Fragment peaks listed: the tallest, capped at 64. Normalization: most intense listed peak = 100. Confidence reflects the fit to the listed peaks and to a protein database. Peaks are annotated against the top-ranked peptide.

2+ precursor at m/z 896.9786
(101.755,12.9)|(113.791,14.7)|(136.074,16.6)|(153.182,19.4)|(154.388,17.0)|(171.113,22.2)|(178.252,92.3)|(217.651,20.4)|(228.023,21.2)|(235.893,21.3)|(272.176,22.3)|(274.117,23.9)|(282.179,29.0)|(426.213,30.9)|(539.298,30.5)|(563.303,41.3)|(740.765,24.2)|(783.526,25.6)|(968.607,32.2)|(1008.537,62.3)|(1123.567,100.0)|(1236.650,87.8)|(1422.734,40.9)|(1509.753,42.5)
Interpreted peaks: y5 = 563.303, y9 = 1008.537, y10 +D = 1123.567, y11 +I = 1236.650, y12 +W = 1422.734, y13 +S = 1509.753, b2 +IG = 171.113, b5-H2O = 539.298, internal SW = 274.117
Likeliest peptide: IGISWIDGQFLSESLK, probability 0.90
Modified residues: none | Formula: C83H129N19O25 | Bonds covered: 7 of 15 | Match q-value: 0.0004 | Neutral mass: 1791.943 Da

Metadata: Sample conditions: organism: Saccharomyces cerevisiae. Digested with trypsin. The fragments were produced by HCD.